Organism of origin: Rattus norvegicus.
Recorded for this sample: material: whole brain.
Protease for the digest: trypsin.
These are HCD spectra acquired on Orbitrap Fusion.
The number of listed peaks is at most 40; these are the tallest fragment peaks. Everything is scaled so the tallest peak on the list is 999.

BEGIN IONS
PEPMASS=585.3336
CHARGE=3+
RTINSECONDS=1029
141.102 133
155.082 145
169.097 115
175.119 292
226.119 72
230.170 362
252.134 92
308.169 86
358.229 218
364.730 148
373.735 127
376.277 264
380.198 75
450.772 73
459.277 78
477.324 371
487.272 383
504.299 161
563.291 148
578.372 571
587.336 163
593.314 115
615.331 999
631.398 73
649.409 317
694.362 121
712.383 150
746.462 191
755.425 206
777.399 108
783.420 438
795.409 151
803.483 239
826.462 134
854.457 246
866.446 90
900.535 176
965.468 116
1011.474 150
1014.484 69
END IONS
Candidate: (+229.16)-QEQPAAPGPATTK(+229.16)
Probability: 0.99
Other possibilities: n/a
Modifications: a TMT 6/10/11-plex tag on the N-terminus and a TMT 6/10/11-plex tag on K13; Precursor error: +0.8 ppm; Source protein: Cell cycle exit and neuronal differentiation protein 1 (Cend1, Q5FVI4); Stretches of unproven order: none
Marked peaks: y1 at 376.277 | y2 at 477.324 | y3 at 578.372 | y4 at 649.409 | y5 at 746.462 | y5++ at 373.735 | y6 at 803.483 | y7 at 900.535 | y7++ at 450.772 | b1 at 358.229 | b2 at 487.272 | b3 at 615.331 | b4 at 712.383 | b5 at 783.420 | b6 at 854.457 | y4-H2O at 631.398 | y5-H2O++ at 364.730 | a2 at 459.277 | a3 at 587.336 | a5 at 755.425 | a6 at 826.462 | internal-PA-CO at 141.102 | internal-PG at 155.082 | internal-PA at 169.097 | internal-QP at 226.119 | internal-PGP at 252.134 | intact tag at 230.170